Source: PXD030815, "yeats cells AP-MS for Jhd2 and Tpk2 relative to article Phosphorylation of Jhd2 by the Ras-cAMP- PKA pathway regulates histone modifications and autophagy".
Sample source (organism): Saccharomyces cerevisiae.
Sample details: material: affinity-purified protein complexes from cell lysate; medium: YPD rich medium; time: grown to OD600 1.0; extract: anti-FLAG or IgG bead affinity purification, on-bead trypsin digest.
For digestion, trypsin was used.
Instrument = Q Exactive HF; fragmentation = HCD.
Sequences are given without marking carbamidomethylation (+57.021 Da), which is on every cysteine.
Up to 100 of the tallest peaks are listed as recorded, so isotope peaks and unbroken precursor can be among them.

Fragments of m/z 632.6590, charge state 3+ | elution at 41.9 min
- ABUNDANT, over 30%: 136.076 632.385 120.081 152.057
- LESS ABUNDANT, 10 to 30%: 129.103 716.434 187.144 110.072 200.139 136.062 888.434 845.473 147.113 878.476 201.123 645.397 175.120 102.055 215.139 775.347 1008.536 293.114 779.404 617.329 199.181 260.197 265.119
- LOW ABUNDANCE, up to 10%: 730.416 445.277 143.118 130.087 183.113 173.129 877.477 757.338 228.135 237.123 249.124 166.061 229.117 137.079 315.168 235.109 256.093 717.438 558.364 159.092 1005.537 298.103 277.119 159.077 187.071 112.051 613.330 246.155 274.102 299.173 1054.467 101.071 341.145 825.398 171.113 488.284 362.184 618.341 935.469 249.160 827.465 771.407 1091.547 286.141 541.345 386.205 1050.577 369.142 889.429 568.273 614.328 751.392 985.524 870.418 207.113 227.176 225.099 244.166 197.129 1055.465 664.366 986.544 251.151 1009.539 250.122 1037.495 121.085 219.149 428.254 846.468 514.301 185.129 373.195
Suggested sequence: LKEDDSSLYEASLNALK
Certainty: 0.99
Modified residues: none
Elemental formula: C82H134N20O31
Theoretical neutral mass: 1894.9524 Da
Precursor mass error: +1.5 ppm
Cleavages seen: 9 of 16
From protein: 26S proteasome regulatory subunit RPN1 (RPN1, P38764)
Protein's organism: Saccharomyces cerevisiae
Measured neutral mass: 1894.955 Da
Order not fixed by the main ion series: L1-S7, N14-A15
Peaks accounted for: imm. E at 102.055, y1-H2O at 129.103, y1-NH3 at 130.087, imm. Y at 136.076, imm. Y isotope at 137.079, y1 at 147.113, y2 at 260.197, int LNA at 299.173, int SLN at 315.168, int ASLN at 386.205, y4-NH3 at 428.254, y4 at 445.277, y5 at 558.364, y6 at 645.397, y7 at 716.434, y7 isotope at 717.438, b7-H2O at 757.338, b7 at 775.347, y8-H2O at 827.465, y8 at 845.473, y8 isotope at 846.468, b8-H2O at 870.418, b8 at 888.434, b8 isotope at 889.429, y9 at 1008.536, y9 isotope at 1009.539